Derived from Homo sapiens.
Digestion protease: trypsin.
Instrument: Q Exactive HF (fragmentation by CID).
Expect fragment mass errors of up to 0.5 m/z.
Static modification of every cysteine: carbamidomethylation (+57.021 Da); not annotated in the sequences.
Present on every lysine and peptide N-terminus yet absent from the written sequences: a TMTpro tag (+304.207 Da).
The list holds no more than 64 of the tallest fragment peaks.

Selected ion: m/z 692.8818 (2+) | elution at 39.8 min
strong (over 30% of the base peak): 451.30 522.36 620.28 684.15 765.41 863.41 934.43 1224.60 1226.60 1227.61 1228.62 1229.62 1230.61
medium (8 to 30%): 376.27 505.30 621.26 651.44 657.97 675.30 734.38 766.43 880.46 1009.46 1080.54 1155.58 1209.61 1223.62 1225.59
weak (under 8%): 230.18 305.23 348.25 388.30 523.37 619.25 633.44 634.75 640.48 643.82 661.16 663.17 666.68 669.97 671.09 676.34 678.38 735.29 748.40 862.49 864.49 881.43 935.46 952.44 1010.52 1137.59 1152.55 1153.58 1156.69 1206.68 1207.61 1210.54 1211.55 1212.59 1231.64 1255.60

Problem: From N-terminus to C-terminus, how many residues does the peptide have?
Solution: 7 amino acid residues.

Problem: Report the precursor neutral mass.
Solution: Using (m/z − 1.00728) × 2, the mass is 1383.749 Da.

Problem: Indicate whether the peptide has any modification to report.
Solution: No, none to report.

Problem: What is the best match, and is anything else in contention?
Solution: AEDNEAK (99%)

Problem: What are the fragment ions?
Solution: a1 at 348.25 | b1 at 376.27 | y1 at 451.30 | b2 at 505.30 | y2 at 522.36 | y2+i at 523.37 | b3 at 620.28 | b3+i at 621.26 | y3-H2O at 633.44 | y3 at 651.44 | precursor-H2O^2 at 684.15 | b4 at 734.38 | b4+i at 735.29 | y4-NH3 at 748.40 | y4 at 765.41 | y4+i at 766.43 | y5-H2O at 862.49 | b5 at 863.41 | b5+i at 864.49 | y5 at 880.46 | y5+i at 881.43 | b6 at 934.43 | b6+i at 935.46 | y6 at 1009.46 | y6+i at 1010.52

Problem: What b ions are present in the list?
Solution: b1, b2, b3, b4, b5 and b6.